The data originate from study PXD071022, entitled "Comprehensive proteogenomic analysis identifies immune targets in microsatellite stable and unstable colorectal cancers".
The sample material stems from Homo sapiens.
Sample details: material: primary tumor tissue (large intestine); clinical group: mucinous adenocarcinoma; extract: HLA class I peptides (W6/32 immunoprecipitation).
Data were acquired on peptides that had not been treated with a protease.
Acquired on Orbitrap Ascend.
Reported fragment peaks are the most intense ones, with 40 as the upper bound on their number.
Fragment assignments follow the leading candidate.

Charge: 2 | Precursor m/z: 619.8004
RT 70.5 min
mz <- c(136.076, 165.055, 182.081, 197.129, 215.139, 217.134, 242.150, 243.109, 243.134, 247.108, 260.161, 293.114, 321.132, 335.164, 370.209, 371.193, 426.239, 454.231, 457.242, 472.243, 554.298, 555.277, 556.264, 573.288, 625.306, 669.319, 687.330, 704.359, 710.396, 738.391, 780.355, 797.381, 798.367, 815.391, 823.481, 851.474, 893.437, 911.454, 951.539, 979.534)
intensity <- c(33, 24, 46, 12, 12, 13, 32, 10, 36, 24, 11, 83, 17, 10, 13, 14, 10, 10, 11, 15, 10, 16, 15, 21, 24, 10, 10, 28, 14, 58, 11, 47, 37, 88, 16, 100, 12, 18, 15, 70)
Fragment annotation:
182.081  y1
472.243  b4
573.288  b5
687.330  b6
815.391  b7
293.114  y2-H2O
454.231  b4-H2O
555.277  b5-H2O
556.264  b5-NH3
669.319  b6-H2O
797.381  b7-H2O
798.367  b7-NH3
911.454  b8-NH3
197.129  internal LT-H2O
215.139  internal LT
242.150  internal QL
243.109  internal NQ
243.134  internal EL
371.193  internal QLE
457.242  internal LTNQ
136.076  immonium Y
First choice: QTELTNQLEY
Confidence in the match: 0.99
Not ruled out: none found
PTMs: none | Backbone bonds with an ion: 5 of 9 | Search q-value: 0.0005 | Protein match: Serine/threonine-protein kinase TAO1 (TAOK1, Q7L7X3) | Measured neutral mass: 1237.586 Da | Order not shown by the fragments: Q1-L4, L8-E9